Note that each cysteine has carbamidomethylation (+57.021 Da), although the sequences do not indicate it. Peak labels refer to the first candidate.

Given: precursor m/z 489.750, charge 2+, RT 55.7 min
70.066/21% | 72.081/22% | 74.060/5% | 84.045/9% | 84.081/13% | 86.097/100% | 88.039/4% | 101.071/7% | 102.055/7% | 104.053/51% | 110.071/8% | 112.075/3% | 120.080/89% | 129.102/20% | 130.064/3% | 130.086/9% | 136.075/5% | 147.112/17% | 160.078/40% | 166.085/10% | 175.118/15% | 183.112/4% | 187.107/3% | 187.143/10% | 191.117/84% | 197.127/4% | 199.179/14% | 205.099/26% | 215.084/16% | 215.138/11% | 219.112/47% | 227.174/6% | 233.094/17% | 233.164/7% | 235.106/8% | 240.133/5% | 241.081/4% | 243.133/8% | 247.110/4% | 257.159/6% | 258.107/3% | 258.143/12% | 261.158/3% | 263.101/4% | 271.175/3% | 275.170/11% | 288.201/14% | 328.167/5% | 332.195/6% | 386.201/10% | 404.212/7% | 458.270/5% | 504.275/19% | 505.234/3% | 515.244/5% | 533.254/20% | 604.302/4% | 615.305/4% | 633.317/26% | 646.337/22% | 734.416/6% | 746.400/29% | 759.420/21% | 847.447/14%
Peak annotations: 175.118 y1+ +R, 288.201 y2+ +L, 504.275 y4+ +SE, 633.317 y5+ +E, 746.400 y6+ +L, 847.447 y7+ +T, 233.094 b2+ +MT, 271.175 y2-NH3+, 615.305 y5-H2O+, 215.084 b2-H2O+, 328.167 b3-H2O+, 205.099 a2+, 74.060 imm T, 84.045 imm E-H2O, 86.097 imm L/I, 102.055 imm E, 104.053 imm M
Assignment: MTLESELR (confidence 99%)
Elemental formula: C40H71N11O15S
Bonds covered: 6 of 7
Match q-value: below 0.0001
Source protein: Desmoplakin b (LOC115591463, A0A671W225)
Neutral mass: 977.485 Da

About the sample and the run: Sample organism: Sparus aurata. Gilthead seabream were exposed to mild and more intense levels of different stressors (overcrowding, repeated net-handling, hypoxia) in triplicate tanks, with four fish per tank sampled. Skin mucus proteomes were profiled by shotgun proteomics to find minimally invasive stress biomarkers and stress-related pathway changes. Digestion of the proteins employed trypsin. Spectra were acquired on Q Exactive.